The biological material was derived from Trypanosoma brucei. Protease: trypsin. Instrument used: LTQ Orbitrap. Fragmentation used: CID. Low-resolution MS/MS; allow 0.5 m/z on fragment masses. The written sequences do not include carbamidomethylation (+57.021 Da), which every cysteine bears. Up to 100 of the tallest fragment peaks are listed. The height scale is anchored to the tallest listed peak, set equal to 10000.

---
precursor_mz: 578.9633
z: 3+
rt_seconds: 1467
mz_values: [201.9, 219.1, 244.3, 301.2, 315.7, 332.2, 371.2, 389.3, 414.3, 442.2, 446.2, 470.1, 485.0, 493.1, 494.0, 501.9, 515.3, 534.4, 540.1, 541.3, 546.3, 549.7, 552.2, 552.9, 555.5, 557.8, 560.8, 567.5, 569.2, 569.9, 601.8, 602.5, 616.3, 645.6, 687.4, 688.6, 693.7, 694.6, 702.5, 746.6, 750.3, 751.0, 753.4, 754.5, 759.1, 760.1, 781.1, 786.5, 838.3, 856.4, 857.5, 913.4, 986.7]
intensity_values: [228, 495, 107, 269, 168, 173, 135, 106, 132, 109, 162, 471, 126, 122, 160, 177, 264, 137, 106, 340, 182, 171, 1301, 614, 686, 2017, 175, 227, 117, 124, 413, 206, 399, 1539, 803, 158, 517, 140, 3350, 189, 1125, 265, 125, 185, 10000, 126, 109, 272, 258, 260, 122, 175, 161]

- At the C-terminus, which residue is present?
  Arginine, symbol R.

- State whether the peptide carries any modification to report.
  Yes, the peptide bears oxidation on M2.

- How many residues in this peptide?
  It has 15 residues.

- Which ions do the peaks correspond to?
  759.1 [y13(2+)], 702.5 [y12(2+)], 645.6 [y11(2+)], 552.2 [y9(2+)], 750.3 [y13-H2O(2+) or y13-NH3(2+)], 555.5 [y14(3+)], 219.1 [b2], 601.8 [y10(2+)], 515.3 [b5-H2O], 856.4 [y7-H2O], 857.5 [y7-H2O 13C]

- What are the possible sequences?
  AM[Oxidation]LNSVTQEDLKVDR [99%]

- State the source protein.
  ATP-dependent 6-phosphofructokinase (pfk, O15648), residues 19 to 33.

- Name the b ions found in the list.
  b2.